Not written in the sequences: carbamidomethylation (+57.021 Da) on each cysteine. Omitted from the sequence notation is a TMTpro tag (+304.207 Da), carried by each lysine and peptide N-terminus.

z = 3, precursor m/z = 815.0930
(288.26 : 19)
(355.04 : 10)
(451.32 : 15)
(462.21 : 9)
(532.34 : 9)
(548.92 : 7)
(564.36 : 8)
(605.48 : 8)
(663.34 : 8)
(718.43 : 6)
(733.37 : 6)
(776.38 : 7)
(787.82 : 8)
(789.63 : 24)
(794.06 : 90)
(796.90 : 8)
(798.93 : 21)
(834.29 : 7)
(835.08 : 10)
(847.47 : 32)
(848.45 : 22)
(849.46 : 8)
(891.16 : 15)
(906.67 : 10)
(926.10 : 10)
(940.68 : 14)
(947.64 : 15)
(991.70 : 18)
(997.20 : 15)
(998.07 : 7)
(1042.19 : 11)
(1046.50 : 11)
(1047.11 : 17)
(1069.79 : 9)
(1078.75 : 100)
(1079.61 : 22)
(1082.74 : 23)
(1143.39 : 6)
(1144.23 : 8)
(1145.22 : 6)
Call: QVWEPLQDTEHLIM[+15.9949]DLR, probability 0.99
Chemical formula: C102[13C]7H172N26[15N]2O33S | Monoisotopic mass: 2442.2538 Da | Bond coverage: 7 of 16 | Source protein: Retinol-binding protein 3 (RBP3, P10745) | Position in protein: 463-479 | Neutral mass: 2442.257 Da
Annotated peaks: 288.26 y2, 532.34 b2, 663.34 y5, 718.43 b3, 776.38 y6, 798.93 y13 2+, 834.29 b11 2+, 847.47 b4, 848.45 b4 13C, 891.16 b12 2+, 947.64 b13 2+ or y15-H2O 2+, 997.20 y16-H2O 2+, 1069.79 b15-H2O 2+, 1078.75 b15 2+, 1143.39 y9

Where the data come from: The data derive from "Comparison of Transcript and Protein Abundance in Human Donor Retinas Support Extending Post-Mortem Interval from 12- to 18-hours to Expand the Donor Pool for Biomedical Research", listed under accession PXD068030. Sample origin: Homo sapiens. Sample conditions: material: retina (macular punch inferior to fovea); mixed in multiplex: post-mortem interval 12 h and 18 h, 7 donors; fraction: high pH fraction 24% acetonitrile. Protease: trypsin. Data were collected with CID fragmentation on Orbitrap Eclipse. Low-resolution MS/MS; allow 0.5 m/z on fragment masses.